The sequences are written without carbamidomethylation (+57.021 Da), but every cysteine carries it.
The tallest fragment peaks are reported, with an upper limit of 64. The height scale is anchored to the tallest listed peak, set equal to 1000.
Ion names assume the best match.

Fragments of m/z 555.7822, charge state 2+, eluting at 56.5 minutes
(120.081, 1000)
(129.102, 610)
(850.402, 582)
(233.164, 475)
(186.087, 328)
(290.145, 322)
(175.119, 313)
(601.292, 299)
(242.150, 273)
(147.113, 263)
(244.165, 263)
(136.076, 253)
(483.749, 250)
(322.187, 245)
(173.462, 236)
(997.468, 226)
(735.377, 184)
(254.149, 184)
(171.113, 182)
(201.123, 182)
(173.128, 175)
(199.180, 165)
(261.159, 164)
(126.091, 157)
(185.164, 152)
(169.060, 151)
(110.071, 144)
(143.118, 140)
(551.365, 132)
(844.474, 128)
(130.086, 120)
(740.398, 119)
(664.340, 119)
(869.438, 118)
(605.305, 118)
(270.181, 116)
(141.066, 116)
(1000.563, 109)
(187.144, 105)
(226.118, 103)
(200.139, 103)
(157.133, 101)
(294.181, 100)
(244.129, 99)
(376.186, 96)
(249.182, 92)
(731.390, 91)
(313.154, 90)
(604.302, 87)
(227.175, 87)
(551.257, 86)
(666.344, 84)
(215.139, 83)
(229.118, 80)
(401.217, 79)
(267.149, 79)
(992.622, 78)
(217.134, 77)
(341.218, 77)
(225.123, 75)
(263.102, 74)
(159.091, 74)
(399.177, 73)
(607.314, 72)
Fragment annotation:
y1	175.119
y2	322.187
y4	551.257
y5	664.340
y6	735.377
y7	850.402
y8	997.468
b2	261.159
b3	376.186
a2	233.164
F immonium	120.081
Match: IFDALNDFR
Chance of being right: 99%
Modifications: none
Elemental formula: C51H75N13O15
Precursor mass error: -0.6 ppm
Residues the ladder does not order: N6-D7

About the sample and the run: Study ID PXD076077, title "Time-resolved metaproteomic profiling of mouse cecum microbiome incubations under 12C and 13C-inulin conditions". The digesting enzyme was trypsin. These are HCD spectra acquired on Orbitrap Fusion.